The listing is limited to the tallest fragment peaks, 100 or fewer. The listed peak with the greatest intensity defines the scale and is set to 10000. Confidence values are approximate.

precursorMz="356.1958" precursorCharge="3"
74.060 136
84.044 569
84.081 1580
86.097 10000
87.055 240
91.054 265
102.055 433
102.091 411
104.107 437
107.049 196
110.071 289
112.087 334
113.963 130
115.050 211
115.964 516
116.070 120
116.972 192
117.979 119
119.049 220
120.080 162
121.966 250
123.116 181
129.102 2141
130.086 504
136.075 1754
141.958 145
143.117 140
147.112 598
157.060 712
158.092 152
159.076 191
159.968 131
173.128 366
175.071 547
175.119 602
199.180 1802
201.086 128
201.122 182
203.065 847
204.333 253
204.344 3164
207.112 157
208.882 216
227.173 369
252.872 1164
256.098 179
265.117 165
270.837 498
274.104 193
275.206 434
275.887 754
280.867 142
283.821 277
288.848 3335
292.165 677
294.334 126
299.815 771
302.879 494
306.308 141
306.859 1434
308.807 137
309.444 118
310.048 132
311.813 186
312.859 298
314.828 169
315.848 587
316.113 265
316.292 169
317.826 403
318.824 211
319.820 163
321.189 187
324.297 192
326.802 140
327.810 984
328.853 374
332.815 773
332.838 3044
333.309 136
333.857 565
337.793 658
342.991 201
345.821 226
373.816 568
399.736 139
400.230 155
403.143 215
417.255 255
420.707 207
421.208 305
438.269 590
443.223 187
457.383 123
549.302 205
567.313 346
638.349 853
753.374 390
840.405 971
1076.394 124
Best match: IISDAEYKK 99%
Chemical formula: C48H79N11O16
Mass error: -4.7 ppm
Cleavages seen: 7 of 8
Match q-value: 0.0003
Protein's organism: Mus musculus
Assigned peaks: [(74.060, "y1++"), (84.044, "imm(E-H2O)"), (84.081, "imm(K-NH3)"), (86.097, "imm(L/I)"), (102.055, "imm(E)"), (129.102, "y1-H2O"), (130.086, "y1-NH3"), (136.075, "imm(Y)"), (147.112, "y1"), (199.180, "a2"), (227.173, "b2"), (274.104, "int(SDA)"), (275.206, "y2"), (316.113, "int(DAE)"), (403.143, "int(SDAE)"), (420.707, "y7++"), (421.208, "int(EYK)"), (438.269, "y3"), (549.302, "y4-H2O"), (567.313, "y4"), (638.349, "y5"), (753.374, "y6"), (840.405, "y7")]

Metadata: Sample origin: Mus musculus. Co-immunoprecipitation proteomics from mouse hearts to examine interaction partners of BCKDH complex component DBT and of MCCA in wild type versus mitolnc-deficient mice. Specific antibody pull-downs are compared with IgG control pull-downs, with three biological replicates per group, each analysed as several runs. The proteins had been digested by trypsin. Setup: Q Exactive, HCD.